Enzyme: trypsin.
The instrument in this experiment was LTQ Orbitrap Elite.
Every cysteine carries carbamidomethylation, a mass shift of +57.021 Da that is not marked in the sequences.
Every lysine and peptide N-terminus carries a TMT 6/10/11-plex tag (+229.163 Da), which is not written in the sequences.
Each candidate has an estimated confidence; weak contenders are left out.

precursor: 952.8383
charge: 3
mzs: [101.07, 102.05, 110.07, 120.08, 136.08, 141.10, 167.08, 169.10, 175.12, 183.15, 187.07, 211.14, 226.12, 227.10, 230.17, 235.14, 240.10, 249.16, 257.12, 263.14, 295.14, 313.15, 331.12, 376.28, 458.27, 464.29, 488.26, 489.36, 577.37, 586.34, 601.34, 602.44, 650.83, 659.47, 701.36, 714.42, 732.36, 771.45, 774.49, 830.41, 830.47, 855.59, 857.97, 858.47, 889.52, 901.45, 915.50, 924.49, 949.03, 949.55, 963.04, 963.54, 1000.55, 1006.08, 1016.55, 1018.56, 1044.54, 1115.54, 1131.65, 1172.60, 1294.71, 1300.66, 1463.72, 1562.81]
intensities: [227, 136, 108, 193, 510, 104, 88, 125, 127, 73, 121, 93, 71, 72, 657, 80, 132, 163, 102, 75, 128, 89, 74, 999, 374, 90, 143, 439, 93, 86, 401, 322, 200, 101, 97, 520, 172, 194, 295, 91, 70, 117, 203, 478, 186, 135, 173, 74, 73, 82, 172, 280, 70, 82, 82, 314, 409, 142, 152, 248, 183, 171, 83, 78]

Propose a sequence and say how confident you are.
EEIIGSGEQQYVYIEDGDLIK
Estimated probability: 99%

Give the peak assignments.
ion	m/z
y1	376.28
y2	489.36
y3	602.44
y5	774.49
y6	889.52
y7	1018.56
y8	1131.65
y9	1294.71
b2	488.26
b3	601.34
b4	714.42
b5	771.45
b6	858.47
b7	915.50
b8	1044.54
b9	1172.60
b10	1300.66
b11	1463.72
y7-H2O	1000.55
a8	1016.55
internal GE	187.07
internal YV-CO	235.14
internal QQ	257.12
internal YV	263.14
internal GSGE	331.12
imm Q	101.07
imm E	102.05
imm Y	136.08
cleaved tag	230.17